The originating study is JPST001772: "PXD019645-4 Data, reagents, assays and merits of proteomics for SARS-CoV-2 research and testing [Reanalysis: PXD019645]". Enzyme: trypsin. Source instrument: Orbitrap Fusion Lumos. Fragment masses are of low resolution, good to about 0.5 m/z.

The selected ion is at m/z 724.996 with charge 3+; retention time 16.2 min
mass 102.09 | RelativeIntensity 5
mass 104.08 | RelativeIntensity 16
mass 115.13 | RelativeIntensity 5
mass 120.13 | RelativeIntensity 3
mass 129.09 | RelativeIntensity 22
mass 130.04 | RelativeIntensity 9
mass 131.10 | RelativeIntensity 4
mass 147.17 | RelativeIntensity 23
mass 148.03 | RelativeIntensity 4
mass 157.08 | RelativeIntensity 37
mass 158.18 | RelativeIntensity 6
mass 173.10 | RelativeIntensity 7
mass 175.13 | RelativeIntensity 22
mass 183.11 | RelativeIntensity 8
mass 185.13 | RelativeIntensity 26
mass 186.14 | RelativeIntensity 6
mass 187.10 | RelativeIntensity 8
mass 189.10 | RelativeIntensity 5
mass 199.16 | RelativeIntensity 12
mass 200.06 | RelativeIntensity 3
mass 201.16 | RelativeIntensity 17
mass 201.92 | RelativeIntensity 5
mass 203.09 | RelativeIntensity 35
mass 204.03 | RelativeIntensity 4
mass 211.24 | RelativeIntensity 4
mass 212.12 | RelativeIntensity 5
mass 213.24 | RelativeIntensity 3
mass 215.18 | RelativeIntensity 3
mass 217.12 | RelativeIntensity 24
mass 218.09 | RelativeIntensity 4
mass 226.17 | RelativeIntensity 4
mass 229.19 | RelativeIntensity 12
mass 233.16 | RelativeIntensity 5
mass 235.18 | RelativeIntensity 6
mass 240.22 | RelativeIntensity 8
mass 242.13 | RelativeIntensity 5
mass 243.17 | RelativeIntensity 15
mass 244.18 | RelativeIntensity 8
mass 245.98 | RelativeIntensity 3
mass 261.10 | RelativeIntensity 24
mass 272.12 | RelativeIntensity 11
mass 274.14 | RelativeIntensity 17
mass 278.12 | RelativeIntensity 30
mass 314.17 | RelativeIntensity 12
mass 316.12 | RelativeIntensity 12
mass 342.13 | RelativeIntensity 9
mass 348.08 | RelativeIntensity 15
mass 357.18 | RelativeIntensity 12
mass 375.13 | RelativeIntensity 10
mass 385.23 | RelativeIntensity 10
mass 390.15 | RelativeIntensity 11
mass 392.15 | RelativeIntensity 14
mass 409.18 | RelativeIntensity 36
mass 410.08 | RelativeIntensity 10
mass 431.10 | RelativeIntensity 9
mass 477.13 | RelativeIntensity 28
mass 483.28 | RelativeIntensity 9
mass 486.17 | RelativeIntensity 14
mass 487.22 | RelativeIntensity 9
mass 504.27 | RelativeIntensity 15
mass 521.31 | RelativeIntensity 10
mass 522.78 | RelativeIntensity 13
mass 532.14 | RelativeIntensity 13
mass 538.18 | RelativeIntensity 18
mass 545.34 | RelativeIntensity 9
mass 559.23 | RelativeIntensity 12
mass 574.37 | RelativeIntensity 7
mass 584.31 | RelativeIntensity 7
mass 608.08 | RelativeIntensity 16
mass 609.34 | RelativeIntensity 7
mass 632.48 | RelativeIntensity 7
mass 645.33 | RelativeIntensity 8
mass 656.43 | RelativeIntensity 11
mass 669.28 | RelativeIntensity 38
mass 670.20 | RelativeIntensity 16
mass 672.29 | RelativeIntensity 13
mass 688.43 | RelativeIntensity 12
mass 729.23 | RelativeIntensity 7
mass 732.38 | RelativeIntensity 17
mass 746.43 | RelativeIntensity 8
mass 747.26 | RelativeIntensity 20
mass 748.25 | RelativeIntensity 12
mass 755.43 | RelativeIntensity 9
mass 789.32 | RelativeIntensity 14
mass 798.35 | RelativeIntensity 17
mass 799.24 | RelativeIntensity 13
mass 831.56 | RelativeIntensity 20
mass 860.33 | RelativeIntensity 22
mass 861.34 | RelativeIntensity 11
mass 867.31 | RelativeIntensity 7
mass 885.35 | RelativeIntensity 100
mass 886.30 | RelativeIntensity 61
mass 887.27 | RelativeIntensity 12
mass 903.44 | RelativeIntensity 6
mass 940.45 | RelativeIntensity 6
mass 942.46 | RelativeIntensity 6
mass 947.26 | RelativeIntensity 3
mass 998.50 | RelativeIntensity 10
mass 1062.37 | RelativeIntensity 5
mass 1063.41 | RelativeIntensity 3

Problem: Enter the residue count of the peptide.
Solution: 19 amino acid residues.

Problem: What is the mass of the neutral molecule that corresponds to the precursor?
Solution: The expression (m/z − 1.00728) × 3 evaluates to 2171.966 Da.

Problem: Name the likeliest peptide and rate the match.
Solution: SDATEKDLSDLISEMEMMK
ID confidence: 99%
Competing matches: n/a

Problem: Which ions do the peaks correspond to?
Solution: 147.17 y1 | 278.12 y2 | 409.18 y3 | 538.18 y4 | 669.28 y5 | 798.35 y6 | 885.35 y7 | 998.50 y8 | 203.09 b2 | 274.14 b3 | 375.13 b4 | 504.27 b5 | 747.26 b7 | 860.33 b8 | 1062.37 b10 | 688.43 b13^2+ | 129.09 y1-H2O | 261.10 y2-NH3 | 392.15 y3-NH3 | 867.31 y7-H2O | 357.18 b4-H2O | 486.17 b5-H2O | 729.23 b7-H2O | 522.78 b10-H2O^2+ | 175.13 a2 | 104.08 imm M | 410.08 y3 iso1 | 670.20 y5 iso1 | 748.25 b7 iso1 | 861.34 b8 iso1 | 886.30 y7 iso1 | 1063.41 b10 iso1